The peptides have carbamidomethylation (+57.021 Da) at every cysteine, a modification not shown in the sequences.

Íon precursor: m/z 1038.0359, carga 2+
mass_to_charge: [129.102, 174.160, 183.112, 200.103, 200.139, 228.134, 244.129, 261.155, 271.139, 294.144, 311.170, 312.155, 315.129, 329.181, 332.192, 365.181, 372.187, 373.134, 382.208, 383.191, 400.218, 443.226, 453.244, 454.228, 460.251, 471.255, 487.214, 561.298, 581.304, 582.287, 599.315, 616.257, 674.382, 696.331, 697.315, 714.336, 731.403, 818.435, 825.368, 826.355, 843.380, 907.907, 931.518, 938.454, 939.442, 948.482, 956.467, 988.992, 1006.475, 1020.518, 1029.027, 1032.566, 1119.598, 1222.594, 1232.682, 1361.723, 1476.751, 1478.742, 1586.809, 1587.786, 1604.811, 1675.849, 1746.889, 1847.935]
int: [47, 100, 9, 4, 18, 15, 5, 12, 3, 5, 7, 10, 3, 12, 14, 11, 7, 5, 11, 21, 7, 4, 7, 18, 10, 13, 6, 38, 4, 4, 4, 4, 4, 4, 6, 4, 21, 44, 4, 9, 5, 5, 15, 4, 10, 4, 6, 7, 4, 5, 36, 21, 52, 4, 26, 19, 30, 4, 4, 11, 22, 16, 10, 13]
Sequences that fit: {"QVTAAQDELSTLSGITQANK": "99%"}
Mods: none | Elemental formula: C86H147N25O34 | Calculated mass: 2074.0542 Da | Error: +1.5 ppm | Matched intensity: 81% | Backbone bonds with an ion: 17 of 19
Annotation: y1-H2O = 129.102 | int AQ = 200.103 | a2 = 200.139 | b2 = 228.134 | y2-NH3 = 244.129 | y2 = 261.155 | int AAQ = 271.139 | b3-H2O = 311.170 | b3-NH3 = 312.155 | int AQD = 315.129 | b3 = 329.181 | y3 = 332.192 | int TAAQ = 372.187 | int QDE = 373.134 | b4-H2O = 382.208 | b4-NH3 = 383.191 | b4 = 400.218 | y4-NH3 = 443.226 | b5-H2O = 453.244 | b5-NH3 = 454.228 | y4 = 460.251 | b5 = 471.255 | y5 = 561.298 | b6-H2O = 581.304 | b6-NH3 = 582.287 | b6 = 599.315 | y6 = 674.382 | b7-H2O = 696.331 | b7-NH3 = 697.315 | b7 = 714.336 | y7 = 731.403 | y8 = 818.435 | b8-H2O = 825.368 | b8-NH3 = 826.355 | b8 = 843.380 | y9 = 931.518 | b9-H2O = 938.454 | b9-NH3 = 939.442 | b9 = 956.467 | prec-H2O++ = 1029.027 | y10 = 1032.566 | y11 = 1119.598 | y12 = 1232.682 | y13 = 1361.723 | y14 = 1476.751 | y15-H2O = 1586.809 | y15-NH3 = 1587.786 | y15 = 1604.811 | y16 = 1675.849 | y17 = 1746.889 | y18 = 1847.935

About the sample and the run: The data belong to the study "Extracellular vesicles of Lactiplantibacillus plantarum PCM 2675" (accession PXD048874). The sample: organism: Lactiplantibacillus plantarum; strain: PCM 2675; material: extracellular vesicles; medium: MRS agar. The peptides come from proteins digested with trypsin. Data acquired on Q Exactive HF.